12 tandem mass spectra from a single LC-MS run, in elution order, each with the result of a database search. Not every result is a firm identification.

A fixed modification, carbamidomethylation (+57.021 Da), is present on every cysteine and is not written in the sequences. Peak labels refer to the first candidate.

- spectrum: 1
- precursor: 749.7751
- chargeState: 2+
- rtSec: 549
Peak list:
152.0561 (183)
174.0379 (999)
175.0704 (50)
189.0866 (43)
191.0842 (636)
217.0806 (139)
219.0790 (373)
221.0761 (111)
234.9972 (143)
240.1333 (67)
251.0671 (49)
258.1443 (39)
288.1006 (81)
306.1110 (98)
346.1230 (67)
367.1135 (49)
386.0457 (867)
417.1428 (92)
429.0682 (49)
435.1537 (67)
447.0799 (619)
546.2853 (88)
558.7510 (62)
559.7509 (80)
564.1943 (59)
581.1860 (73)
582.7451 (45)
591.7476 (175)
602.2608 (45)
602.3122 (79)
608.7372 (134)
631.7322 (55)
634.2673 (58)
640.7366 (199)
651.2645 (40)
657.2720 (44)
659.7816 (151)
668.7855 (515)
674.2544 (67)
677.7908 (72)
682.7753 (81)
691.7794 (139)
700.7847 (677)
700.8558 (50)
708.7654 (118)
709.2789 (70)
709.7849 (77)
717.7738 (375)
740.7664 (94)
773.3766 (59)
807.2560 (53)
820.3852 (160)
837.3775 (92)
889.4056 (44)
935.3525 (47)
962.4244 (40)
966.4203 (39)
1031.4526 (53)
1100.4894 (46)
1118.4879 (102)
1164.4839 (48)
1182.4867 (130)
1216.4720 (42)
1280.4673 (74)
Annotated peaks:
221.08  y2 +SD
807.26  y7
935.35  y8 +K
1280.47  y11 +SEE
640.74  y11^2+
219.08  b2 +SM
306.11  b3 +S
435.15  b4 +E
564.19  b5 +E
820.39  b7 +KK
581.19  y6-H3PO4
709.28  y7-H3PO4
837.38  y8-H3PO4
966.42  y9-H3PO4
1182.49  y11-H3PO4
1216.47  y11-CH4SO
591.75  y11-H3PO4^2+
608.74  y11-CH4SO^2+
631.73  y11-H2O^2+
657.27  y12-H3PO4^2+
288.10  b3-H2O
417.14  b4-H2O
889.41  b8-H3PO4
634.27  b12-H3PO4^2+
674.25  b12-H2O^2+
191.08  a2
700.78  precursor-H3PO4^2+
717.77  precursor-CH4SO^2+
740.77  precursor-H2O^2+
346.12  int. SEE
ID: SMSEEKKS(ph)M(ox)GSSD [about even]; else SMSEEKKSM(ox)GS(ph)SD [about even]; else SMSEEKKSM(ox)GSS(ph)D [less likely]
The fragments leave the site open.

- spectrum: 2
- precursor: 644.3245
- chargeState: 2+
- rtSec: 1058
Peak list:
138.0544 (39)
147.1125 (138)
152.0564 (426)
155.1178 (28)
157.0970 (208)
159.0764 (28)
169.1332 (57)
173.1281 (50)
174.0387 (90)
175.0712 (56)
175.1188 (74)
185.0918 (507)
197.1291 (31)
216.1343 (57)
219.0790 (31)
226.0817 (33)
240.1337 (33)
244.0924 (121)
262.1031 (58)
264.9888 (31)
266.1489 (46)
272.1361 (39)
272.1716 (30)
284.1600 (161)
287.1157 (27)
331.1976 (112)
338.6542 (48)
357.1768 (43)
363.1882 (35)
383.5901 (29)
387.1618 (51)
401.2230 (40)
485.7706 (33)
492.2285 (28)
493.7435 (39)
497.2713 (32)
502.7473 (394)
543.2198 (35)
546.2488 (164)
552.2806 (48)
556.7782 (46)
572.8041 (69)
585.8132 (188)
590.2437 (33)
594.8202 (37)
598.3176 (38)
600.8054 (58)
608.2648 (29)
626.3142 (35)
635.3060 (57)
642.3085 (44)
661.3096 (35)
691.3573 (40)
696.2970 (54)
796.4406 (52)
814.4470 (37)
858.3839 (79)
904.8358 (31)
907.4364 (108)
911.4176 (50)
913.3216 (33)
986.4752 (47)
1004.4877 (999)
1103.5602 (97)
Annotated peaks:
147.11  y1 +K
363.19  y3 +SE
492.23  y4 +E
691.36  y6 +KA
907.44  y8 +SE
1004.49  y9 +P
502.75  y9^2+
1103.56  y10 +V
552.28  y10^2+
600.81  y11^2+ +P
185.09  b2 +SP
284.16  b3 +V
986.48  y9-H2O
493.74  y9-H2O^2+
266.15  b3-H2O
157.10  a2
169.13  int. PV-CO
197.13  int. PV
642.31  int. PSEKAE
ID: SPVPSEKAESEK [almost certain]
Mods: none
Residues whose order the peaks leave open: S5-E6, K7-A8, S10-E11

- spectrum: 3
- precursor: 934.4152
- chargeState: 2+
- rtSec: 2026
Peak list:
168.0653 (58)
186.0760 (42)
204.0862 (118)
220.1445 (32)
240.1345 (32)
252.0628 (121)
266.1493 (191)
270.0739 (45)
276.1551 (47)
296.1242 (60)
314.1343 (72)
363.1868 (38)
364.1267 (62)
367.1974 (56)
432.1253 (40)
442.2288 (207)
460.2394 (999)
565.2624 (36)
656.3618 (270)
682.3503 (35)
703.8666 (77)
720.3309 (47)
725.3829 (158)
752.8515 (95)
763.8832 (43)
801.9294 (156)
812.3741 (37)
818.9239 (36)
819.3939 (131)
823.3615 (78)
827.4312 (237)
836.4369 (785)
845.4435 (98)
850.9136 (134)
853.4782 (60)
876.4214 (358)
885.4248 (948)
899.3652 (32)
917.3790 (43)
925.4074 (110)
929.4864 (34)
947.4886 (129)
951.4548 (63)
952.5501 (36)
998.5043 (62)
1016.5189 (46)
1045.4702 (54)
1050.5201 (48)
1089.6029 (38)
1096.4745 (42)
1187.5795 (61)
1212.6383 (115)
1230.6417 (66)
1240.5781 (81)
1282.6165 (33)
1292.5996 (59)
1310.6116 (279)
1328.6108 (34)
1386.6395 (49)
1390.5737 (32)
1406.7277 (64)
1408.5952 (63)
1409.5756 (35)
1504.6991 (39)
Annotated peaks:
276.16  y2 +EK
363.19  y3 +S
460.24  y4 +P
656.36  y6 +PV
823.36  y7 +S(ph)
951.45  y8 +K
1050.52  y9 +V
1187.58  y10 +H
1504.70  y13 +TSE
752.85  y13^2+
850.91  y15^2+ +PV
364.13  b3 +S(ph)PV
917.38  b8
1045.47  b9 +K
1408.60  b12 +S(ph)PV
442.23  y4-H2O
725.38  y7-H3PO4
853.48  y8-H3PO4
952.55  y9-H3PO4
1089.60  y10-H3PO4
1386.64  y12-NH3
1406.73  y13-H3PO4
703.87  y13-H3PO4^2+
801.93  y15-H3PO4^2+
266.15  b3-H3PO4
367.20  b4-H3PO4
720.33  b7-H3PO4
819.39  b8-H3PO4
899.37  b8-H2O
947.49  b9-H3PO4
1310.61  b12-H3PO4
1390.57  b12-H2O
812.37  b15-H3PO4^2+
885.42  precursor-H3PO4^2+
925.41  precursor-H2O^2+
296.12  int. PSE-H2O
314.13  int. PSE
ID: S(ph)PVTSEHVKS(ph)PVPSEK [almost certain]
Mods: phosphorylation on S1 and phosphorylation on S10
Residues whose order the peaks leave open: P2-V3, T4-E6, P11-V12, E15-K16

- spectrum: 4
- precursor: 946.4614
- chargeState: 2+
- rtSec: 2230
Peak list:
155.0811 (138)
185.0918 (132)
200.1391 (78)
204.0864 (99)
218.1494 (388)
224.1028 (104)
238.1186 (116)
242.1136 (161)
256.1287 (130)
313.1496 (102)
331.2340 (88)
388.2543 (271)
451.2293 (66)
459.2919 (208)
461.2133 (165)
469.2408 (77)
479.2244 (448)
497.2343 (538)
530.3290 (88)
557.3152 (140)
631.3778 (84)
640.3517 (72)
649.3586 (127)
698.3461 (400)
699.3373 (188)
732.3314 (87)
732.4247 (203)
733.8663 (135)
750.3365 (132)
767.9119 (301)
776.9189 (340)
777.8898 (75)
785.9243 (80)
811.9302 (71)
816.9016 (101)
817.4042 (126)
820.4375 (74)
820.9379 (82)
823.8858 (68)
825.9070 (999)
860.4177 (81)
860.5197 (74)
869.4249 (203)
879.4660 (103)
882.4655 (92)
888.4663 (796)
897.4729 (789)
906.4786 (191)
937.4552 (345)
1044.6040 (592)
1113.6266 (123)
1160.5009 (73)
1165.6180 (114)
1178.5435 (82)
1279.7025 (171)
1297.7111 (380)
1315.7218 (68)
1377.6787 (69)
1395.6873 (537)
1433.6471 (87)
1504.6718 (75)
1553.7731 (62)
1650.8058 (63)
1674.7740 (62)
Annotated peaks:
218.15  y2 +AK
331.23  y3 +I
388.25  y4 +G
459.29  y5 +A
530.33  y6 +A
631.38  y7 +T
732.42  y8 +T
860.52  y9 +K
1044.60  y11 +PS
1395.69  y14 +PSS(ph)
698.35  y14^2+
733.87  y15^2+ +A
1650.81  y17 +PS
825.91  y17^2+
869.42  y18^2+ +S
155.08  b2 +GP
242.11  b3 +S
497.23  b6 +PSA
1160.50  b12
1504.67  b16
1674.77  b18 +GI
200.14  y2-H2O
1113.63  y12-H3PO4
557.32  y12-H3PO4^2+
1297.71  y14-H3PO4
1377.68  y14-H2O
649.36  y14-H3PO4^2+
776.92  y17-H3PO4^2+
816.90  y17-H2O^2+
820.44  y18-H3PO4^2+
860.42  y18-H2O^2+
224.10  b3-H2O
479.22  b6-H2O
750.34  b9-H3PO4
469.24  a6
897.47  precursor-H3PO4^2+
937.46  precursor-H2O^2+
185.09  int. PS
238.12  int. PSA-H2O
256.13  int. PSA
817.40  y17-H2O^2+ 13C
820.94  y18-H3PO4^2+ 13C
ID: GPSPSAPSS(ph)PSKTTAAGIAK [almost certain]
Mods: phosphorylation on S9
Residues whose order the peaks leave open: G1-P2, P4-S5, P7-S9, P10-S11, A19-K20

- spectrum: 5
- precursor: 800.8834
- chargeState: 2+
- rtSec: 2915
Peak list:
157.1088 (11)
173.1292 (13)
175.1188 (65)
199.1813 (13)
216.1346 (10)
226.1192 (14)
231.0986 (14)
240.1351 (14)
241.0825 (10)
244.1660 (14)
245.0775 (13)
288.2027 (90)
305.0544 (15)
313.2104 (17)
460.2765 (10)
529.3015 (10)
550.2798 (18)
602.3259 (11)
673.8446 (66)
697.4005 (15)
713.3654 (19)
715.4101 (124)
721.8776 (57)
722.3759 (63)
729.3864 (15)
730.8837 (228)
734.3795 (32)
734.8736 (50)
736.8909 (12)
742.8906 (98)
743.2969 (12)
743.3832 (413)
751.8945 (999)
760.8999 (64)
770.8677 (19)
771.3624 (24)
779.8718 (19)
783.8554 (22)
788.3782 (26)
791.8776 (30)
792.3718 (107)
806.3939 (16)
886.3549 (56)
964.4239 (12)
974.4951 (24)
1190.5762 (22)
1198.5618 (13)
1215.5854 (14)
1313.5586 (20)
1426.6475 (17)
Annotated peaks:
175.12  y1 +R
288.20  y2 +L
602.33  y5 +QGE
715.41  y6 +L
974.50  y9 +SGD
313.21  b2 +RR
460.28  b3 +F
886.35  b7
1313.56  b11
1426.65  b12 +L
157.11  y1-H2O
697.40  y6-H2O
1190.58  y11-H3PO4
673.84  y12-H3PO4^2+
529.30  b4-H3PO4
788.38  b7-H3PO4
1215.59  b11-H3PO4
751.89  precursor-H3PO4^2+
791.88  precursor-H2O^2+
792.37  precursor-NH3^2+
ID: RRFS(ph)SGDLQGELR [highly likely]
Mods: phosphorylation on S4
Residues whose order the peaks leave open: S5-D7, Q9-E11

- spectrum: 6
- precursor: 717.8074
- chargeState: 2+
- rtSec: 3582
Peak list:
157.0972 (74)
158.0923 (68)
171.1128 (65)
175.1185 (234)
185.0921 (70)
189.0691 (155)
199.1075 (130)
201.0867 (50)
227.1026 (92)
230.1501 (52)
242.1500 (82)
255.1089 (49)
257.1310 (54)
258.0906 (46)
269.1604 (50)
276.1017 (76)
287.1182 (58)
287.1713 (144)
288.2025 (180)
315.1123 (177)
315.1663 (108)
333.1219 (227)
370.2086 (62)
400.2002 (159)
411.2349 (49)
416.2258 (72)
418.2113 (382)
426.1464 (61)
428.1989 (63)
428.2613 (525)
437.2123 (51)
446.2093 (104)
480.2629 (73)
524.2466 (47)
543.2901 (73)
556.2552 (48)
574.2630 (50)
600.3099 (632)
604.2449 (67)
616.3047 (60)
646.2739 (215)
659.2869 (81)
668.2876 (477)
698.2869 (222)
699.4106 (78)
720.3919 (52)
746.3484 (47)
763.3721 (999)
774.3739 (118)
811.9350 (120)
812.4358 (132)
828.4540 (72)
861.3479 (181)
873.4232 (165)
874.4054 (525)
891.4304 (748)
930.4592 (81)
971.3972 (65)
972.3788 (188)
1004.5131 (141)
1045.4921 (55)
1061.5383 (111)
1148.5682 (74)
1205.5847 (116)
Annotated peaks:
175.12  y1 +R
288.20  y2 +L
698.29  y6
861.35  y7 +Y
189.07  b2 +MG
276.10  b3 +S
333.12  b4 +G
446.21  b5 +I
574.26  b6 +Q
158.09  y1-NH3
428.26  y4-H3PO4
543.29  y5-H3PO4
600.31  y6-H3PO4
763.37  y7-H3PO4
891.43  y8-H3PO4
971.40  y8-H2O
972.38  y8-NH3
1004.51  y9-H3PO4
1061.54  y10-H3PO4
1148.57  y11-H3PO4
1205.58  y12-H3PO4
258.09  b3-H2O
315.11  b4-H2O
428.20  b5-H2O
556.26  b6-H2O
418.21  a5
171.11  int. GI
242.15  int. IQ
315.17  int. GSGI
ID: MGSGIQYGDAS(ph)LR [almost certain]
Mods: phosphorylation on S11
Residues whose order the peaks leave open: M1-G2, G8-S11

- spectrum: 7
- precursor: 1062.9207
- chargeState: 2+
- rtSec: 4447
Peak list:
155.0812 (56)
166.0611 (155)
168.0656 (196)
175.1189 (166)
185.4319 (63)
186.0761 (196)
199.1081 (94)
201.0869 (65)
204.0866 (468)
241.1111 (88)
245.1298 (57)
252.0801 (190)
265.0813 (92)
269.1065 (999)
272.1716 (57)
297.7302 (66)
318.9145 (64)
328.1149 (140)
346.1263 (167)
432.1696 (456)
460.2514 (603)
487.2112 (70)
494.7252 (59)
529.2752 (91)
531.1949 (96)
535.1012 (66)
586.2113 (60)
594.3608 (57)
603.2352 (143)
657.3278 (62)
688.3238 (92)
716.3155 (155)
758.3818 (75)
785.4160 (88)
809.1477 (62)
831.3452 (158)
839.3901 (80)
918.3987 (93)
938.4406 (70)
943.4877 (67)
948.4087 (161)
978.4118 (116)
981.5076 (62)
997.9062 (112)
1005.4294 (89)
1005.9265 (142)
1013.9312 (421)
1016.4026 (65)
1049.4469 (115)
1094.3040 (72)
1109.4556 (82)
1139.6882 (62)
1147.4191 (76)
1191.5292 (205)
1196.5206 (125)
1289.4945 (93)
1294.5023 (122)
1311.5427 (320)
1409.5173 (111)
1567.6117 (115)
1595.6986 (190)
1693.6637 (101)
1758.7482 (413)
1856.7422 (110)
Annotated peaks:
175.12  y1 +R
460.25  y4 +PST
1147.42  y9
1294.50  y10 +F
1409.52  y11 +D
1693.66  y14 +GNI
1856.74  y15 +Y
269.11  b2 +MH
432.17  b3 +Y
603.24  b5 +GN
716.32  b6 +I
831.35  b7 +D
978.41  b8 +F
1109.46  b9 +M
529.28  y5-H3PO4
657.33  y6-H3PO4
758.38  y7-H3PO4
918.40  y8-H3PO4
1049.45  y9-H3PO4
1196.52  y10-H3PO4
1311.54  y11-H3PO4
1595.70  y14-H3PO4
1758.75  y15-H3PO4
948.41  y16-H3PO4^2+
586.21  b5-NH3
1567.61  b13-H3PO4
241.11  a2
688.32  a6
1013.93  precursor-H3PO4^2+
ID: MHYGNIDFMCTQS(ph)PSTR [almost certain]
Mods: phosphorylation on S13
Residues whose order the peaks leave open: M1-H2, G4-N5, C10-S13, P14-T16

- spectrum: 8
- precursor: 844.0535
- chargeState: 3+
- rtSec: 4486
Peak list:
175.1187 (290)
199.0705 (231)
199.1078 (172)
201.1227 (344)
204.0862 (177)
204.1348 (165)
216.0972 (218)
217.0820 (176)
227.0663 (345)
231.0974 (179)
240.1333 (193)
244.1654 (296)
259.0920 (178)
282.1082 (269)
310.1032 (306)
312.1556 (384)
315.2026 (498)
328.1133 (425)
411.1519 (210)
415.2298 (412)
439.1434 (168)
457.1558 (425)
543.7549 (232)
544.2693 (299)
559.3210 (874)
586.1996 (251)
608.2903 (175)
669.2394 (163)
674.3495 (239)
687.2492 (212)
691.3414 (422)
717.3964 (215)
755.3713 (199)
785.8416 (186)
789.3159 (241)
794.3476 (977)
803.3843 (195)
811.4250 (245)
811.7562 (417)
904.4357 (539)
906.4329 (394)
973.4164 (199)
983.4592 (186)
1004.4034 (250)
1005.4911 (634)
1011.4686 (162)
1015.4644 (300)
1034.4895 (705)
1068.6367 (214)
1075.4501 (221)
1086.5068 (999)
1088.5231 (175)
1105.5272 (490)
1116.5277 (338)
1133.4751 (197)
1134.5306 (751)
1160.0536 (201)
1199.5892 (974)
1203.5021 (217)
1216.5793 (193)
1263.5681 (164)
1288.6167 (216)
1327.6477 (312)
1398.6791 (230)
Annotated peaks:
204.13  y2 +GK
789.32  y7
1004.40  y9 +SQ
1075.45  y10 +A
1203.50  y12 +AG
201.12  b2 +IS
1015.46  b9
1086.51  b10 +A
543.75  b10^2+
1199.59  b11 +L
1327.65  b12 +Q
1398.68  b13 +A
415.23  y5-H3PO4
544.27  y6-H3PO4
691.34  y7-H3PO4
906.43  y9-H3PO4
1034.49  y11-H3PO4
1105.53  y12-H3PO4
1116.53  y22-H3PO4^2+
1160.05  y23-H3PO4^2+
312.16  b3-H2O
755.37  b15-NH3^2+
216.10  int. GAS
ID: ISELDDRADALQAGASQFEAS(ph)AGK [almost certain]
Mods: phosphorylation on S21
Residues whose order the peaks leave open: I1-S2, E3-D9, S16-Q17, F18-A22, G23-K24

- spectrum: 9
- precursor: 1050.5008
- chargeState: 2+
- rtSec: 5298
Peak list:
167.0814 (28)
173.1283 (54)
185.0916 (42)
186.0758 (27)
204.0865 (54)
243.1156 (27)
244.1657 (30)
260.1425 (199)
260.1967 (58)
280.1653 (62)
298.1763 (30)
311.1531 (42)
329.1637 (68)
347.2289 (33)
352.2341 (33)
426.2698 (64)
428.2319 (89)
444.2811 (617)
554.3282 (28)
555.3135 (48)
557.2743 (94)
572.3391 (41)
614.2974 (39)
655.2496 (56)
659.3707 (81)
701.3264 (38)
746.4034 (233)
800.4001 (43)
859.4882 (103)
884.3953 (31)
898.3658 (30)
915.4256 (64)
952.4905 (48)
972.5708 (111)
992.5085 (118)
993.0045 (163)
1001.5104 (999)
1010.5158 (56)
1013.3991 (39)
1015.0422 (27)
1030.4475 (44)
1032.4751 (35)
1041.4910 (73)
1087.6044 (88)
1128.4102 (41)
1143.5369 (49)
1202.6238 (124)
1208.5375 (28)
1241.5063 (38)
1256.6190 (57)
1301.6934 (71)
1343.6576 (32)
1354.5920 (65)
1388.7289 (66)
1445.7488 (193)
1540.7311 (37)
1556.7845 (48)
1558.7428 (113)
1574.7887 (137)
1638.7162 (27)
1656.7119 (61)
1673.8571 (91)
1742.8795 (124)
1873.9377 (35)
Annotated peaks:
260.20  y2 +LK
347.23  y3 +S
444.28  y4 +P
572.34  y5 +Q
659.37  y6 +S
746.40  y7 +S
859.49  y8 +L
972.57  y9 +L
1087.60  y10 +D
1202.62  y11 +D
1301.69  y12 +V
1388.73  y13 +S
1445.75  y14 +G
1574.79  y15 +E
1673.86  y16 +V
260.14  b2 +KM
655.25  b5 +S(ph)VE
898.37  b8 +GSV
1013.40  b9 +D
1241.51  b11 +DL
1354.59  b12 +L
1656.71  b15 +SSQ
426.27  y4-H2O
554.33  y5-H2O
555.31  y5-NH3
1556.78  y15-H2O
1742.88  y17-H3PO4
243.12  b2-NH3
329.16  b3-H3PO4
428.23  b4-H3PO4
557.27  b5-H3PO4
614.30  b6-H3PO4
701.33  b7-H3PO4
800.40  b8-H3PO4
915.43  b9-H3PO4
1030.45  b10-H3PO4
1143.54  b11-H3PO4
1256.62  b12-H3PO4
1343.66  b13-H3PO4
1558.74  b15-H3PO4
1638.72  b15-H2O
1001.51  precursor-H3PO4^2+
1041.49  precursor-H2O^2+
167.08  int. PS-H2O
185.09  int. PS
280.17  int. PSL-H2O
298.18  int. PSL
ID: KMS(ph)VEGSVDDLLSSQPSLK [almost certain]
Mods: phosphorylation on S3
Residues whose order the peaks leave open: K1-M2, L18-K19

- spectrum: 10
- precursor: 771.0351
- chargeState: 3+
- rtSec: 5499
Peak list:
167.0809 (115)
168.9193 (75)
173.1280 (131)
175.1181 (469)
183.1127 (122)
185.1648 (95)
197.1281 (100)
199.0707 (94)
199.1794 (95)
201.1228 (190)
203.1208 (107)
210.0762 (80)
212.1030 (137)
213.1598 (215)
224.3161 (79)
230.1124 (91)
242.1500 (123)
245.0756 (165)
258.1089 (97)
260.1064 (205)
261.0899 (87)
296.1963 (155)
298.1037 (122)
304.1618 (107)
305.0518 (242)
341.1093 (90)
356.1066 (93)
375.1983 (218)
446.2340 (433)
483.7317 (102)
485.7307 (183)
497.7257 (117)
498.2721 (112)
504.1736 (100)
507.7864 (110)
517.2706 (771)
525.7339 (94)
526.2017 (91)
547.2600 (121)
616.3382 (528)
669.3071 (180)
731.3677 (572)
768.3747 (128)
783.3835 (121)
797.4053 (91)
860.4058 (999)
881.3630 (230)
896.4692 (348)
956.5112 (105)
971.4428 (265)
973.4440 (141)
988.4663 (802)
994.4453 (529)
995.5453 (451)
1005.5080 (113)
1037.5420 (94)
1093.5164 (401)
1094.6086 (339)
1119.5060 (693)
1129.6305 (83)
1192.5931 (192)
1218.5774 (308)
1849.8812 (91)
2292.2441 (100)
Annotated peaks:
175.12  y1 +R
304.16  y2 +E
375.20  y3 +A
446.23  y4 +A
517.27  y5 +A
616.34  y6 +V
731.37  y7 +D
860.41  y8 +E
988.47  y9 +Q
1119.51  y10 +M
1218.58  y11 +V
881.36  b7
994.45  b8 +L
497.73  b8^2+
1093.52  b9 +V
547.26  b9^2+
1192.59  b10 +V
971.44  y9-NH3
485.73  y9-H2O^2+
783.38  b7-H3PO4
896.47  b8-H3PO4
995.55  b9-H3PO4
498.27  b9-H3PO4^2+
1094.61  b10-H3PO4
185.16  int. LV-CO
213.16  int. LV
230.11  int. QE-CO
242.15  int. VAA
245.08  int. ED
258.11  int. QE
260.11  int. MQ
504.17  int. MQED
ID: VKS(ph)LEDELVVMQEDVAAAER [almost certain]
Mods: phosphorylation on S3
Residues whose order the peaks leave open: V1-E7

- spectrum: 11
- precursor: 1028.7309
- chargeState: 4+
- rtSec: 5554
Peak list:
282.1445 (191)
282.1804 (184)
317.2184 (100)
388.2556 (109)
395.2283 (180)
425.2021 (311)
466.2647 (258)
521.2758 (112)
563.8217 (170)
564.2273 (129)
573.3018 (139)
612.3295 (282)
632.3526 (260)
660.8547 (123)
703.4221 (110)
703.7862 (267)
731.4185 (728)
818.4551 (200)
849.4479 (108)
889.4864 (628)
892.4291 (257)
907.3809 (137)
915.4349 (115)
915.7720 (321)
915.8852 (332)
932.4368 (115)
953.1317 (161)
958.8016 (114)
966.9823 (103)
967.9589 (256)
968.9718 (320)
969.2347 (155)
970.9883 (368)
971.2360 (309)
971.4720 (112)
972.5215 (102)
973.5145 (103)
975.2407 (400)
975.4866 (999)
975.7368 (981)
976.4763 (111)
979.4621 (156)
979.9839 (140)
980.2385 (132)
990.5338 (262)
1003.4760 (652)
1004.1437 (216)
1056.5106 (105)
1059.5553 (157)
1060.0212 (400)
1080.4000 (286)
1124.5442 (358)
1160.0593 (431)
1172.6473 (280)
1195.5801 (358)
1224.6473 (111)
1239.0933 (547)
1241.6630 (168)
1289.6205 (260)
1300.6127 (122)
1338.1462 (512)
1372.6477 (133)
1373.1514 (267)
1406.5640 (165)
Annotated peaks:
317.22  y3 +AVK
388.26  y4 +A
849.45  y9
932.44  y17^2+
967.96  y18^2+ +A
1003.48  y19^2+ +A
1060.02  y20^2+ +I
1124.54  y21^2+ +E
1160.06  y22^2+ +A
1195.58  y23^2+ +A
1239.09  y24^2+ +S
1289.62  y25^2+ +T
1338.15  y26^2+ +P
892.43  y26^3+
632.35  b5
731.42  b6 +V
818.46  b7 +S
889.49  b8 +A
990.53  b9 +T
972.52  b9-H2O
973.51  b9-NH3
1059.56  b10-H3PO4
1172.65  b11-H3PO4
1372.65  b25-H2O^2+
703.42  a6
1373.15  b25-H2O^2+ 13C
ID: RFQSLVSATS(ph)LS(ph)PTSAAEIAAELDRDEQESSGVMAAVK [highly likely]
Mods: phosphorylation on S10 and phosphorylation on S12
Residues whose order the peaks leave open: R1-L5, S10-S12, E22-E29, S30-M34, A36-K38

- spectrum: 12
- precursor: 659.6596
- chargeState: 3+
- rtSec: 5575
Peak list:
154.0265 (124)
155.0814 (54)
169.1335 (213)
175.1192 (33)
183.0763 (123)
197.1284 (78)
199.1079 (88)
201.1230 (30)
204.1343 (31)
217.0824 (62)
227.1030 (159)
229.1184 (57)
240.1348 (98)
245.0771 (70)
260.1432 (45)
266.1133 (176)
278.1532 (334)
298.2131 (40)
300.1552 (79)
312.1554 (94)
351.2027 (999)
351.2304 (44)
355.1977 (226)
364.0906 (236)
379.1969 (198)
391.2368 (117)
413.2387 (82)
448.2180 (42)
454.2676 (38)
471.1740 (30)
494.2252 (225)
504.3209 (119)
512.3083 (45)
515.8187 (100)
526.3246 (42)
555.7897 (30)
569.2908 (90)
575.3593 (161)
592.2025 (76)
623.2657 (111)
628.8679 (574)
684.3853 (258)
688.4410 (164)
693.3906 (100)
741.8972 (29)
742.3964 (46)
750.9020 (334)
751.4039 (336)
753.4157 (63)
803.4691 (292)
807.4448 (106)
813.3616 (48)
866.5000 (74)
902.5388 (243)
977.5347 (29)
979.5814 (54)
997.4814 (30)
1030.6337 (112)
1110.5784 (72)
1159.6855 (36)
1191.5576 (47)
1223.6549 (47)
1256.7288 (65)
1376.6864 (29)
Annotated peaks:
278.15  y2 +MK
391.24  y3 +I
504.32  y4 +L
575.36  y5 +A
688.44  y6 +L
803.47  y7 +D
902.54  y8 +V
1030.63  y9 +K
515.82  y9^2+
1159.69  y10 +E
1256.73  y11 +P
628.87  y11^2+
693.39  y12^2+ +E
750.90  y13^2+ +D
807.44  y14^2+ +L
183.08  b2 +(pyro)-QA
364.09  b3 +T(ph)
592.20  b5 +LD
260.14  y2-H2O
684.39  y12-H2O^2+
741.90  y13-H2O^2+
742.40  y13-NH3^2+
266.11  b3-H3PO4
379.20  b4-H3PO4
494.23  b5-H3PO4
623.27  b6-H3PO4
1191.56  b11-H3PO4
155.08  a2
199.11  int. EP-CO
201.12  int. LD-CO
217.08  int. DE-CO
227.10  int. EP
229.12  int. LD
245.08  int. DE
298.21  int. LAL
300.16  int. DLA
355.20  int. PEK
413.24  int. DLAL
454.27  int. PEKV
471.17  int. DEPE
569.29  int. PEKVD
751.40  y13^2+ 13C
ID: (pyro)-QAT(ph)LDEPEKVDLALIMK [almost certain]
Mods: cyclisation to pyroglutamate on the N-terminus and phosphorylation on T3
Residues whose order the peaks leave open: Q1-A2, M16-K17

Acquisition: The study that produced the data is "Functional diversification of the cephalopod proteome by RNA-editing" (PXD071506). The study covers Homo sapiens and Doryteuthis pealeii. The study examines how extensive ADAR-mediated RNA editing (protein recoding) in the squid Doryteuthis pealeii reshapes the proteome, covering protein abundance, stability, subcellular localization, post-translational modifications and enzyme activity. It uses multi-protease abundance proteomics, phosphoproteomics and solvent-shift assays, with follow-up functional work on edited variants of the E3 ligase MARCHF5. Multi-protease digestion for abundance proteomics, phosphopeptide enrichment, and solvent-shift protein stability assays; LC-MS/MS on an Orbitrap Exploris 480. Peptides were generated by digestion with trypsin. Data were collected with HCD fragmentation on Orbitrap Exploris 480.